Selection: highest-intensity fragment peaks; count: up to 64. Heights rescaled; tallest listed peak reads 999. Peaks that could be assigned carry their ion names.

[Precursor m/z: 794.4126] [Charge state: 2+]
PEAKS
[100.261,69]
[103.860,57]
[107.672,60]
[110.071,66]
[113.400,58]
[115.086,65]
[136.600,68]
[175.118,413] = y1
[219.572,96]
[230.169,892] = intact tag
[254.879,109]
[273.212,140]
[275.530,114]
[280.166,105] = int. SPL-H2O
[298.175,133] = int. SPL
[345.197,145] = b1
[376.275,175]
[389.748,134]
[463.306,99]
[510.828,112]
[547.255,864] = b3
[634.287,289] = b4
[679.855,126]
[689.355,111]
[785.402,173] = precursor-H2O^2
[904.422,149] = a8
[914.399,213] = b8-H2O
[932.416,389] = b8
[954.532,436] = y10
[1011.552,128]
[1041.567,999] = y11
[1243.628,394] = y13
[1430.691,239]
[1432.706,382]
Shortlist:
* (+229.16)-DSDSPGGSPLSLAR	0.90
PTMs: a TMT 6/10/11-plex tag on the N-terminus
Calculated monoisotopic mass: 1586.8103 Da
Error: +0.2 ppm
Bond coverage: 5 of 13
Species: Canis lupus
Measured neutral mass: 1586.811 Da
Order not fixed by the main ion series: S2-D3, P5-S8, P9-A13

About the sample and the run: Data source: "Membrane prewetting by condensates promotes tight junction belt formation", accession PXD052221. The material is from Canis lupus familiaris. Conditions of this sample: strain: MDCK-II. The proteins underwent trypsin digestion. The spectra were recorded on Orbitrap Fusion Lumos.